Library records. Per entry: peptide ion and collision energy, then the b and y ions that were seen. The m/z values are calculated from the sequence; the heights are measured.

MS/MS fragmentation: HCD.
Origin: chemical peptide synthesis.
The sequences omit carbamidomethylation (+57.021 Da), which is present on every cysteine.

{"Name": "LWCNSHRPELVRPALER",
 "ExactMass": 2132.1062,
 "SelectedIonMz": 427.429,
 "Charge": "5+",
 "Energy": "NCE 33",
 "mz_array": [175.1190, 293.1714, 300.1707, 304.1616, 371.2219, 393.8997, 417.2456, 420.7561, 445.9334, 477.2982, 488.2827, 491.6197, 520.6304, 541.8195, 558.6447, 585.3355, 590.3458, 611.9882],
 "intensity_array": [0.354, 0.045, 0.049, 0.026, 0.020, 0.058, 0.051, 0.067, 0.121, 0.214, 0.065, 0.219, 0.299, 0.073, 0.495, 0.287, 0.406, 1.000],
 "ann": ["y1+", "y5++", "b2+", "y2+", "y6++", "y10+++", "y3+", "y7++", "y11+++", "y8++", "y4+", "y12+++", "y13+++", "y9++", "y14+++", "y5+", "y10++", "y15+++"]}

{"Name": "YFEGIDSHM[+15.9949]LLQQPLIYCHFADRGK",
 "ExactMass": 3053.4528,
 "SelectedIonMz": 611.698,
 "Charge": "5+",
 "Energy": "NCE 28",
 "mz_array": [147.1128, 159.0923, 311.1390, 360.2354, 415.7170, 440.1816, 475.2623, 492.9187, 495.7323, 497.2031, 546.2994, 548.7239, 577.2640, 605.2659, 610.2871, 633.8060, 661.8079, 690.3481, 693.3679, 725.8372, 738.8745, 789.8665, 802.9037, 830.4268, 866.9330, 872.4334, 990.4574, 1153.5208, 1209.5245, 1322.6085],
 "intensity_array": [0.022, 0.016, 0.154, 0.039, 0.022, 0.047, 0.019, 0.290, 0.066, 0.017, 0.046, 0.066, 0.243, 0.168, 0.020, 0.545, 0.089, 0.149, 0.073, 0.098, 1.000, 0.051, 0.042, 0.053, 0.023, 0.021, 0.034, 0.045, 0.042, 0.026],
 "ann": ["y1+", "y4+++", "b2+", "y3+", "y7++", "b3+", "y4+", "y12+++", "y8++", "b4+", "y5+", "b9++", "y9++", "b10++", "b5+", "y10++", "b11++", "y11++", "y6+", "b12++", "y12++", "b13++", "y13++", "y7+", "y14++", "y22+++", "y8+", "y9+", "b10+", "b11+"]}

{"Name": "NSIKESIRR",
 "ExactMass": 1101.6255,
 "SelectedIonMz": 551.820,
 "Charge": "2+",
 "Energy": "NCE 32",
 "mz_array": [175.1190, 202.0822, 394.7405, 451.2825, 494.7986, 531.3362, 660.3787, 788.4737, 928.5211],
 "intensity_array": [1.000, 0.224, 0.131, 0.210, 0.187, 0.164, 0.188, 0.268, 0.340],
 "ann": ["y1+", "b2+", "y6++", "y7++", "y8++", "y4+", "y5+", "y6+", "b8+"]}

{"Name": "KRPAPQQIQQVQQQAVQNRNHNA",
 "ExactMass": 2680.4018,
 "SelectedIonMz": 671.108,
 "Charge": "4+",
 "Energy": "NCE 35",
 "mz_array": [204.0979, 227.1503, 275.6766, 285.2033, 339.7059, 341.1568, 382.2561, 403.7352, 427.2132, 453.2932, 455.1997, 460.2773, 476.7390, 512.2576, 524.3065, 550.3460, 576.2869, 588.3358, 611.3008, 637.8701, 640.3162, 678.4045, 701.8993, 704.3455, 725.3438, 753.8796, 806.4631, 817.9089, 853.4023, 881.9382, 919.5472, 938.4802, 952.4708, 1023.5079, 1047.6058, 1151.5664, 1279.6250, 1407.6836],
 "intensity_array": [0.115, 0.032, 0.240, 0.223, 0.484, 0.142, 0.033, 1.000, 0.030, 0.400, 0.033, 0.435, 0.072, 0.088, 0.295, 0.044, 0.132, 0.291, 0.136, 0.153, 0.181, 0.560, 0.056, 0.349, 0.254, 0.333, 0.582, 0.235, 0.473, 0.270, 0.179, 0.101, 0.309, 0.284, 0.064, 0.167, 0.095, 0.059],
 "ann": ["y2+", "b4++", "b5++", "b2+", "b6++", "y3+", "b3+", "b7++", "y11+++", "b4+", "y4+", "b8++", "y8++", "y9++", "b9++", "b5+", "y10++", "b10++", "y5+", "b11++", "y11++", "b6+", "b12++", "y12++", "y6+", "y13++", "b7+", "y14++", "y7+", "y15++", "b8+", "y16++", "y8+", "y9+", "b9+", "y10+", "y11+", "y12+"]}

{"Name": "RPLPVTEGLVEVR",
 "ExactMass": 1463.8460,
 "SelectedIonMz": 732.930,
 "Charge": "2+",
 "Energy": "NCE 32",
 "mz_array": [175.1190, 254.1611, 274.1874, 367.2452, 425.7427, 482.2847, 502.2984, 531.8190, 549.8113, 563.3664, 645.8745, 672.4039, 793.4567, 850.4781, 902.4942, 963.5622, 1062.6306, 1098.6154, 1191.6732, 1211.6995, 1290.7416, 1308.7522],
 "intensity_array": [0.350, 0.035, 1.000, 0.058, 0.050, 0.063, 0.034, 0.034, 0.053, 0.024, 0.023, 0.152, 0.092, 0.080, 0.032, 0.136, 0.106, 0.151, 0.592, 0.042, 0.097, 0.335],
 "ann": ["y1+", "b2+", "y2+", "b3+", "b8++", "b9++", "y4+", "b10++", "y10++", "b5+", "b12++", "y6+", "b7+", "b8+", "y8+", "b9+", "b10+", "y10+", "b11+", "y11+", "b12+", "y12+"]}

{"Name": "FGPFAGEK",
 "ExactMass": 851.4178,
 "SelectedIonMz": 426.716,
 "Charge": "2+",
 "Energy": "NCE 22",
 "mz_array": [147.1128, 205.0972, 276.1554, 302.1499, 324.6712, 333.1768, 353.1819, 404.2140, 449.2183, 520.2554, 551.2824, 577.2769, 648.3351, 705.3566],
 "intensity_array": [0.013, 0.175, 0.002, 0.009, 1.000, 0.029, 0.069, 0.054, 0.004, 0.011, 0.061, 0.002, 0.347, 0.347],
 "ann": ["y1+", "b2+", "y2+", "b3+", "y6++", "y3+", "y7++", "y4+", "b4+", "b5+", "y5+", "b6+", "y6+", "y7+"]}

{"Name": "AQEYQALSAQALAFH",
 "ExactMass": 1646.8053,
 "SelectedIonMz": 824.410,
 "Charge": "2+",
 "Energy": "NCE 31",
 "mz_array": [156.0768, 200.1030, 303.1452, 329.1456, 374.1823, 487.2664, 492.2089, 558.3035, 620.2675, 686.3621, 691.3046, 757.3992, 804.3887, 844.4312, 891.4207, 957.5153, 962.4578, 1028.5524, 1156.6110, 1161.5535, 1274.6376, 1319.6743, 1448.7168],
 "intensity_array": [0.492, 1.000, 0.370, 0.792, 0.435, 0.210, 0.215, 0.234, 0.064, 0.108, 0.118, 0.237, 0.044, 0.563, 0.019, 0.371, 0.027, 0.399, 0.130, 0.013, 0.009, 0.139, 0.089],
 "ann": ["y1+", "b2+", "y2+", "b3+", "y3+", "y4+", "b4+", "y5+", "b5+", "y6+", "b6+", "y7+", "b7+", "y8+", "b8+", "y9+", "b9+", "y10+", "y11+", "b11+", "b12+", "y12+", "y13+"]}